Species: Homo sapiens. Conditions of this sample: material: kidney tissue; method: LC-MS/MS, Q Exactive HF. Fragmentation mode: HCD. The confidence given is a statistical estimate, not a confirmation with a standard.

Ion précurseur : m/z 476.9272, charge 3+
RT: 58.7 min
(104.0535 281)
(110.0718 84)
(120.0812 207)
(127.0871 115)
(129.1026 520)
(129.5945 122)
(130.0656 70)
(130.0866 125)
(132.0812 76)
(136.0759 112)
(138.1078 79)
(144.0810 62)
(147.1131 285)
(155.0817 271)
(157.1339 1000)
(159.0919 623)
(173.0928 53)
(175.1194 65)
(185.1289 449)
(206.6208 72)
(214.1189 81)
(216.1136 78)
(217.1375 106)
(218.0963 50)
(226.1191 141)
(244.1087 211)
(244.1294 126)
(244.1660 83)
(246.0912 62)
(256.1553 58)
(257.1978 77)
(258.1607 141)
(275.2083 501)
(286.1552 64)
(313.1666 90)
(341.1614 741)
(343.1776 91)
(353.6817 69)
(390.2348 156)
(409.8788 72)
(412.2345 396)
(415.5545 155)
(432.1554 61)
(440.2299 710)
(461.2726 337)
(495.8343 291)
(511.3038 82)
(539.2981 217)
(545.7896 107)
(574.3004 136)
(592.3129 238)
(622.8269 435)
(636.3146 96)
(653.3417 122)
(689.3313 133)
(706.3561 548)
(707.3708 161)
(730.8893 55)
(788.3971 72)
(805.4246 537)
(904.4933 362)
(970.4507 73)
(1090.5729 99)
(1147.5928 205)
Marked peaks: 157.1339 = a2, 341.1614 = int PGW, 440.2299 = int PGWV, 159.0919 = immonium W, 706.3561 = y6, 805.4246 = y7, 129.1026 = y1-18, 275.2083 = y2, 185.1289 = b2, 622.8269 = y11^2, 904.4933 = y8, 461.2726 = y4, 147.1131 = y1, 104.0535 = immonium M, 155.0817 = int PG, 592.3129 = y5, 539.2981 = int PGWVV, 244.1087 = int GW, 1147.5928 = y10, 390.2348 = y3, 415.5545 = y11^3, 258.1607 = int WV-28, 226.1191 = int APG, 574.3004 = y10^2, 689.3313 = y6-17, 244.1294 = int DK, 130.0866 = y1-17, 129.5945 = y2-17^2, 653.3417 = int PGWVVN, 127.0871 = int PG-28, 545.7896 = y9^2, 1090.5729 = y9, 343.1776 = int GWV, 214.1189 = int VN, 138.1078 = y2^2, 216.1136 = int GW-28, 257.1978 = y2-18, 788.3971 = y7-17, 353.6817 = y6^2, 286.1552 = int WV, 246.0912 = int NM, 432.1554 = int NMAD, 218.0963 = int NM-28
Peptide: LAPGWVVNMADKK (99%)
Mods: none
Calculated monoisotopic mass: 1427.7595 Da
Backbone bonds with an ion: 11 of 12
Protein match: Large ribosomal subunit protein uL15m (MRPL15, Q9P015)
Protein positions: 269-281
Species: Homo sapiens
Precursor neutral mass: 1427.760 Da
Stretches of unproven order: L1-A2